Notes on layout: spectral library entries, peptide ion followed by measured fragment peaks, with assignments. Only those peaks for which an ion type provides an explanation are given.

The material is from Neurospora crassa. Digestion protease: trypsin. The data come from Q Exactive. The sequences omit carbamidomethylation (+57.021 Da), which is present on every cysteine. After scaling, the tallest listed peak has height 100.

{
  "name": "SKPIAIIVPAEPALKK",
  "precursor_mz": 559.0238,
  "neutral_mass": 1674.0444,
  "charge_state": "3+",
  "mz": [102.055,129.102,130.087,147.113,199.107,216.134,275.209,282.181,298.139,395.265,410.276,427.260,466.229,497.303,508.352,556.380,579.309,610.391,723.478,756.455,853.512,952.569],
  "intensity": [7,100,14,28,8,10,7,47,23,27,11,20,8,7,13,39,10,31,17,10,54,7],
  "ann": ["imm. E","y1-H2O","y1-NH3","y1","b2-NH3","b2","y2","PIA internal","PAE internal","PIAI internal","KPIA internal","y8 2+","PAEPA internal","b5","PIAII internal","y5","PAEPAL internal","b6","b7","y7","y8","y9"]
}
Conf.: very strong

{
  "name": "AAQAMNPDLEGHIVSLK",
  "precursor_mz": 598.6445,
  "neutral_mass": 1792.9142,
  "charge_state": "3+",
  "mz": [101.071,104.053,110.072,115.087,129.102,130.086,143.082,147.113,172.108,173.128,175.090,185.092,200.103,201.123,203.084,212.103,213.087,246.090,260.197,271.140,308.170,326.168,342.176,347.228,437.211,446.296,498.295,559.381,604.339,696.441,753.460,882.506,995.583,1110.609,1207.670],
  "intensity": [100,43,27,77,61,32,56,45,7,15,25,17,43,7,18,15,42,25,18,42,8,16,20,32,8,35,18,27,52,7,52,27,33,7,31],
  "ann": ["imm. Q","imm. M","imm. H","a2","y1-H2O","y1-NH3","b2","y1","AQ-CO internal","SL-CO internal","AM-CO internal","PD-CO internal","AQ internal","SL internal","AM internal","NP internal","PD internal","MN internal","y2","b3","GHI internal","PDL internal","b4","y3","LEGH internal","y4","y9 2+","y5","y11 2+","y6","y7","y8","y9","y10","y11"]
}
Conf.: very strong

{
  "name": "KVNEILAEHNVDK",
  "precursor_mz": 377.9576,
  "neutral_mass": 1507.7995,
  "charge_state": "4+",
  "mz": [102.055,110.072,129.102,130.086,147.113,244.128,262.142,306.658,325.188,362.172,406.697,443.260,453.243,471.256,475.249,509.264,612.307,812.376],
  "intensity": [23,60,100,58,63,12,18,7,7,7,16,6,7,22,19,8,18,16],
  "ann": ["imm. E","imm. H","y1-H2O","y1-NH3","y1","y2-H2O","y2","y5 2+","b3-NH3","y6-H2O 2+","y7 2+","a4","b4-H2O","b4","y4","b9-NH3 2+","y5","y7"]
}
Conf.: very strong